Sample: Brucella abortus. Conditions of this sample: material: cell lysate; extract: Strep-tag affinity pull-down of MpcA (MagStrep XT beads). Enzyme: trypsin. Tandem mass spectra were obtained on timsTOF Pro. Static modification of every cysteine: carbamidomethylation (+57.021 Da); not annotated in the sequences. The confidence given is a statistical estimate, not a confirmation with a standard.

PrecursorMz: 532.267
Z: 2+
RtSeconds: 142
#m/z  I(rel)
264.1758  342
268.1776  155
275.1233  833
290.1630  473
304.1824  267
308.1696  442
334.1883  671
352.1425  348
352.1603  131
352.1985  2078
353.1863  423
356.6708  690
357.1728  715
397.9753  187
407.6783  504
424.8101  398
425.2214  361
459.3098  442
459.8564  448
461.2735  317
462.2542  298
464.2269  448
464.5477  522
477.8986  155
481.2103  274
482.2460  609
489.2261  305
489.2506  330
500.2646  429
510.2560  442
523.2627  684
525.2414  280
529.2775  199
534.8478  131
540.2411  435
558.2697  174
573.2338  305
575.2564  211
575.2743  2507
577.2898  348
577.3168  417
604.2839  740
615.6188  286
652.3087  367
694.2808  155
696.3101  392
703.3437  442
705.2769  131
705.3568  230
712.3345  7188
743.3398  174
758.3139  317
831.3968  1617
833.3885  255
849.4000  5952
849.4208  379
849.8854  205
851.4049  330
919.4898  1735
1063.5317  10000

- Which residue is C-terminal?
  Arginine, symbol R.

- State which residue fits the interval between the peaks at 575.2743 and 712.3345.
  Spacing 137.0602 -> histidine (H), residue mass 137.0589.

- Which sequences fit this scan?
    TLHHDVEGR	99%

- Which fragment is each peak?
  {"int(HH)": 275.1233, "b3-H2O": 334.1883, "int(HDV)": 352.1603, "b3": 352.1985, "y6^2": 356.6708, "b4": 489.2506, "precursor-H2O^2": 523.2627, "y5": 575.2743, "b5": 604.2839, "b6": 703.3437, "y6": 712.3345, "y7-H2O": 831.3968, "y7": 849.4000}

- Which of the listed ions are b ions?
  b3, b4, b5 and b6.

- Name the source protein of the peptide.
  Small ribosomal subunit protein uS5 (rpsE, Q57CS5), residues 90 to 98.

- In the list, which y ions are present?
  y5, y6 and y7.